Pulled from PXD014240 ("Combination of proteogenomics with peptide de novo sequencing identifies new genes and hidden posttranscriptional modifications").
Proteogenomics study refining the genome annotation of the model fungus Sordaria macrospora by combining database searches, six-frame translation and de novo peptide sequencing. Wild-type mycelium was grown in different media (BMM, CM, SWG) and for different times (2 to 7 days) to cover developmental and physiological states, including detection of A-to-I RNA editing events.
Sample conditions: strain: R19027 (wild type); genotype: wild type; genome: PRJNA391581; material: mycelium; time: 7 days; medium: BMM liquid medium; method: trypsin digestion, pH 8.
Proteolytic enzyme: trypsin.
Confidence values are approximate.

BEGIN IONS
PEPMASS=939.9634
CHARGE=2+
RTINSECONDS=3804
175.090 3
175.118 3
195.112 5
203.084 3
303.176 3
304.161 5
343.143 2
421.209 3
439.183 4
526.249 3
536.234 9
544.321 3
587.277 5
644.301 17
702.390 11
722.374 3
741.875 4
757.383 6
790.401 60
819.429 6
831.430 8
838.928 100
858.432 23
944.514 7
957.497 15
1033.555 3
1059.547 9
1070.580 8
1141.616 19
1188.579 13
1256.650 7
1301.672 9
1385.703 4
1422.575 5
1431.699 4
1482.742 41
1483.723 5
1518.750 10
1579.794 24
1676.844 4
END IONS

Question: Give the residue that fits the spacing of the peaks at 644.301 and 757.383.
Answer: The residue mass of leucine or isoleucine (L/I) is 113.084, which matches the gap of 113.082.

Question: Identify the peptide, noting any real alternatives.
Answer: AMPPPEDALVTLGPGEER (99%)

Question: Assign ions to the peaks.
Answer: 175.090 = a2, 175.118 = y1, 195.112 = int. PP, 203.084 = b2, 304.161 = y2, 421.209 = int. PPPE, 439.183 = int. PPED, 526.249 = int. PEDAL, 536.234 = int. PPPED, 587.277 = y5, 644.301 = y6, 741.875 = y14²⁺, 757.383 = y7, 790.401 = y15²⁺, 838.928 = y16²⁺, 858.432 = y8, 957.497 = y9, 1070.580 = y10, 1141.616 = y11, 1256.650 = y12, 1482.742 = y14, 1579.794 = y15, 1676.844 = y16
Apparently also in the isolation window: MTQSEIEDLEGTLQAGR, 2+, precursor 939.45. Ions: 303.176 = y3, 544.321 = y5, 702.390 = y7, 831.430 = y8, 944.514 = y9, 1059.547 = y10, 1188.579 = y11, 1301.672 = y12